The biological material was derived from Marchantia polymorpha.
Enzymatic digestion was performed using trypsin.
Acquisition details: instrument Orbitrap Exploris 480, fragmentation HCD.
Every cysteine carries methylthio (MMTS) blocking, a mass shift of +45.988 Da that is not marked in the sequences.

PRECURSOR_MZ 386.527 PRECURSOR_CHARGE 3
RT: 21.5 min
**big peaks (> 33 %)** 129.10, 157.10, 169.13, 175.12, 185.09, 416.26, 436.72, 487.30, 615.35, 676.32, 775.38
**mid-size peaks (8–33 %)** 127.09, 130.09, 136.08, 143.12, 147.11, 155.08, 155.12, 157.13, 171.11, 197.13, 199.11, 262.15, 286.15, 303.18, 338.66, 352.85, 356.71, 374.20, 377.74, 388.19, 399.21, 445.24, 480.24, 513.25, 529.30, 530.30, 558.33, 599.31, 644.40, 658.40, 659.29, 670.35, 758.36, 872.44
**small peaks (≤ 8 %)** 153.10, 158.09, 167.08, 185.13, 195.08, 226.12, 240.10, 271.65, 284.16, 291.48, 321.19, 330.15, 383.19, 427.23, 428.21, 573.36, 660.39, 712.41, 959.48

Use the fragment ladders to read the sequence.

Charge 3+ and m/z 386.527 put the neutral mass of the precursor at 1156.559 Da.

Reading the y ions from the C-terminus, with water plus a proton (19.018) as the start:
y1 175.12: +156.10 = R
y2 262.15: +87.03 = S
y3 399.21: +137.06 = H
y4 513.25: +114.04 = N
y5 676.32: +163.07 = Y
y6 775.38: +99.06 = V
y7 872.44: +97.06 = P
y8 959.48: +87.04 = S
From: last y ion; to: whole peptide (MH+); difference: 198.09 = a gap that fits P + T (order open)

b series read N-terminus first; origin at a proton (1.007):
b2 199.11: +198.10 = a gap that fits P + T (order open)
b4 383.19: +184.08 = a gap that fits P + S (order open)

The steps fix [198.10 Da]SPVYNHSR, where a mass stands for residues that they leave open.

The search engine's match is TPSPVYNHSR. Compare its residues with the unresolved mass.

TP accounts for the 198.10 gap (calc. 198.100).
The whole peptide comes to 1156.563 Da, against 1156.559 measured.

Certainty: firm, 99%
Peak annotations: 175.12 is y1; 262.15 is y2; 399.21 is y3; 513.25 is y4; 676.32 is y5; 338.66 is y5++; 775.38 is y6; 388.19 is y6++; 872.44 is y7; 436.72 is y7++; 291.48 is y7+++; 959.48 is y8; 480.24 is y8++; 352.85 is y9+++; 199.11 is b2; 383.19 is b4; 158.09 is y1-NH3; 659.29 is y5-NH3; 330.15 is y5-NH3++; 758.36 is y6-NH3; 428.21 is y7-NH3++; 171.11 is a2; 284.16 is internal SPV; 136.08 is immonium Y
Probable second peptide in the scan: KSSAAPGAALQR, charge 3, m/z 386.22; its peaks: 303.18 is y2; 374.20 is b4; 416.26 is y3; 445.24 is b5; 487.30 is y4; 558.33 is y5; 599.31 is b7; 615.35 is y6; 670.35 is b8; 712.41 is y7